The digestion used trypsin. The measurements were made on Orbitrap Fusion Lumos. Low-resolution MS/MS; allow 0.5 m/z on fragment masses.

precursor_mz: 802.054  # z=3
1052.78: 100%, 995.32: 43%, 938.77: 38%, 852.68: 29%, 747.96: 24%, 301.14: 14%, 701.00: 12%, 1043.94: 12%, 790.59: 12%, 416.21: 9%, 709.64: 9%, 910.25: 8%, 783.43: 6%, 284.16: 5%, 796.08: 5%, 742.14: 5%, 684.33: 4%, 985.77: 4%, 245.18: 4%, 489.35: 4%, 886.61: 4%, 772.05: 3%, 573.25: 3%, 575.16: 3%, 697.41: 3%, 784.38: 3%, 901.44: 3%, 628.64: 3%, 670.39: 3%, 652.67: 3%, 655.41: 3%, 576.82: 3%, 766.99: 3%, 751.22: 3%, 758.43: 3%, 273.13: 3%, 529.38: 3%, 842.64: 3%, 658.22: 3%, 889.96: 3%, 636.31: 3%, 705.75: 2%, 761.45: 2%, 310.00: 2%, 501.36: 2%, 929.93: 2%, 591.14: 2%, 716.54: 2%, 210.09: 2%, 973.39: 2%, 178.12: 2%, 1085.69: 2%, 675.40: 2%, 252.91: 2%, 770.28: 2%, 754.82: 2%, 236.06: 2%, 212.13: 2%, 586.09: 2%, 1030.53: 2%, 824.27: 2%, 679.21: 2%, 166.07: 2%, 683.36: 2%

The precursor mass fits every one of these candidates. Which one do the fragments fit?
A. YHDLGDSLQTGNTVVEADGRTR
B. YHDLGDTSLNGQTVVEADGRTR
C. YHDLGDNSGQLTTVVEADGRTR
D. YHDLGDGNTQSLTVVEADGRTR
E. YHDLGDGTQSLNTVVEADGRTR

Final answer: D, YHDLGDGNTQSLTVVEADGRTR.

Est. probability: 99%
Fragment assignments: 273.13 -> a2; 301.14 -> b2; 416.21 -> b3; 489.35 -> y4; 529.38 -> b4; 652.67 -> y12^2; 675.40 -> y6; 716.54 -> y13^2; 747.96 -> y21^3; 758.43 -> b7; 766.99 -> y14^2; 852.68 -> y16^2; 910.25 -> y17^2; 938.77 -> y18^2; 973.39 -> b9; 995.32 -> y19^2; 1043.94 -> y20-H2O^2 or y20-NH3^2; 1052.78 -> y20^2; 1085.69 -> y10-H2O